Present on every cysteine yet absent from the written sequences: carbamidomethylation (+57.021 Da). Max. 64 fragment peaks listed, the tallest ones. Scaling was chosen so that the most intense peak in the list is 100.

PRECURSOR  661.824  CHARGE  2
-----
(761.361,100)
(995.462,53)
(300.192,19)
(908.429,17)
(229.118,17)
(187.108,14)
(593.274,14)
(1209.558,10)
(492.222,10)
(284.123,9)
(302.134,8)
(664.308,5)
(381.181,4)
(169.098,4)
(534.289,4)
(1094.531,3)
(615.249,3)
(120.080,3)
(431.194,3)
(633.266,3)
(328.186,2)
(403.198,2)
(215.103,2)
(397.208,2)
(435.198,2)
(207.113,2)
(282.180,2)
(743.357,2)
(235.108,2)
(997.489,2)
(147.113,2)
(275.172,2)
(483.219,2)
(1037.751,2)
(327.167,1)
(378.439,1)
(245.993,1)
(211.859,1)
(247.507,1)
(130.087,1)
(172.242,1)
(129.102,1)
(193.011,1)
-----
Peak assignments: {"147.113": "y1+", "275.172": "y2+", "435.198": "y3+", "492.222": "y4+", "593.274": "y5+", "664.308": "y6+", "761.361": "y7+", "381.181": "y7++", "908.429": "y8+", "995.462": "y9+", "1094.531": "y10+", "1209.558": "y11+", "229.118": "b2+", "328.186": "b3+", "129.102": "y1-H2O+", "130.087": "y1-NH3+", "743.357": "y7-H2O+", "397.208": "b4-H2O+", "300.192": "a3+", "169.098": "internal PA", "187.108": "internal VS", "207.113": "internal SF-CO", "215.103": "internal N(deam)V", "235.108": "internal SF", "284.123": "internal N(deam)VS-H2O", "302.134": "internal N(deam)VS", "327.167": "internal PATG", "403.198": "internal SFPA", "120.080": "F immonium"}
Best candidate: LN(deam)VSFPATGCQK [99%]
Modifications: deamidation on N2
Formula: C57H91N15O19S
Calculated mass: 1321.6336 Da
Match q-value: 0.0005
Stretches of unproven order: none

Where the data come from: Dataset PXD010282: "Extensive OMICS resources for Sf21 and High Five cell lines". Organisms in this study: Spodoptera frugiperda and Trichoplusia ni. Sample details: strain: High Five; material: cells; extract: tryptic peptides, high pH reversed-phase prefractionated; method: MaxQuant Andromeda peak list, HCD FTMS. Proteins were digested with trypsin. Where isotope peaks gave a fragment's charge, it was converted to its singly charged m/z.